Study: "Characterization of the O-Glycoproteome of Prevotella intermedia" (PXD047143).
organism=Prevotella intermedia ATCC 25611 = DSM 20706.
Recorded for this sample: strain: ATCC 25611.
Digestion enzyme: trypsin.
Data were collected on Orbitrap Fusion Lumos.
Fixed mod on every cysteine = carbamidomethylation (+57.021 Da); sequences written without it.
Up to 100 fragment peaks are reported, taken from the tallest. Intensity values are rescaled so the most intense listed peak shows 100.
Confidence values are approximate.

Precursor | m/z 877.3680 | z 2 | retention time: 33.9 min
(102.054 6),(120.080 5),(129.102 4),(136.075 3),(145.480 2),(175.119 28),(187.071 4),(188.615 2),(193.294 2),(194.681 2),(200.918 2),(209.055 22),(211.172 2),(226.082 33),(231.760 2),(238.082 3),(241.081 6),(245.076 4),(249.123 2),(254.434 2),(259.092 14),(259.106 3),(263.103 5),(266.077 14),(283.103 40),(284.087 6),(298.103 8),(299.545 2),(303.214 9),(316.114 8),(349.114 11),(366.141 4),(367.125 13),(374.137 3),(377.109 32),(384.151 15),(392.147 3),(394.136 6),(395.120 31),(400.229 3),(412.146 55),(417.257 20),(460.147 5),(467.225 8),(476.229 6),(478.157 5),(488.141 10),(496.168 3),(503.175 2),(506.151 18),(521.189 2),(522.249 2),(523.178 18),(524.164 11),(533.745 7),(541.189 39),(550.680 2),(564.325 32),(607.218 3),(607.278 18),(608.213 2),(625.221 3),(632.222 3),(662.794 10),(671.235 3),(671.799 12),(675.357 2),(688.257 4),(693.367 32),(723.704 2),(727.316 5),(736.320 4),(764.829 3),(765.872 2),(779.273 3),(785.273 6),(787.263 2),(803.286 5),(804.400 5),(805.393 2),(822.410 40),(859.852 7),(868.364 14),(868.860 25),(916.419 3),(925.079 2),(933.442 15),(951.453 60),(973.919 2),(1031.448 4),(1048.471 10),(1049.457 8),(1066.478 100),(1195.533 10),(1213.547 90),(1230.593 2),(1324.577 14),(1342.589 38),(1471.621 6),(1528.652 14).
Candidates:
#1 [Gln->pyro-Glu]-QNGEEFDEEEFNKR (99%)
Mods: cyclisation to pyroglutamate on the N-terminus | Calculated monoisotopic mass: 1752.7227 Da | Mass error: -0.7 ppm | Share of listed intensity explained: 85% | Neutral mass: 1752.721 Da
Peak annotations: Imm-E 102.054, Imm-F 120.080, y1 175.119, internal GE 187.071, b2-NH3 209.055, b2 226.082, internal EE-H2O 241.081, internal DE 245.076, internal EE 259.092, internal FD 263.103, b3-NH3 266.077, b3 283.103, internal GEE-H2O 298.103, y2 303.214, internal GEE 316.114, internal EFD-H2O 374.137, a4 384.151, internal EFD 392.147, b4-H2O 394.136, b4-NH3 395.120, y3-NH3 400.229, b4 412.146, y3 417.257, y7-H2O²⁺ 467.225, y7²⁺ 476.229, internal EEFD 521.189, b5-H2O 523.178, b5-NH3 524.164, y8²⁺ 533.745, b5 541.189, y4 564.325, y9²⁺ 607.278, y10-H2O²⁺ 662.794, b6-NH3 671.235, y10²⁺ 671.799, y5-H2O 675.357, b6 688.257, y5 693.367, y11-H2O²⁺ 727.316, y11²⁺ 736.320, y12²⁺ 764.829, b7-H2O 785.273, b7 803.286, y6-H2O 804.400, y6 822.410, precursor-H2O²⁺ 868.364, precursor-NH3²⁺ 868.860, y7-H2O 933.442, y7 951.453, y8-H2O 1048.471, y8-NH3 1049.457, y8 1066.478, y9-H2O 1195.533, y9 1213.547, y10-H2O 1324.577, y10 1342.589, y11 1471.621, y12 1528.652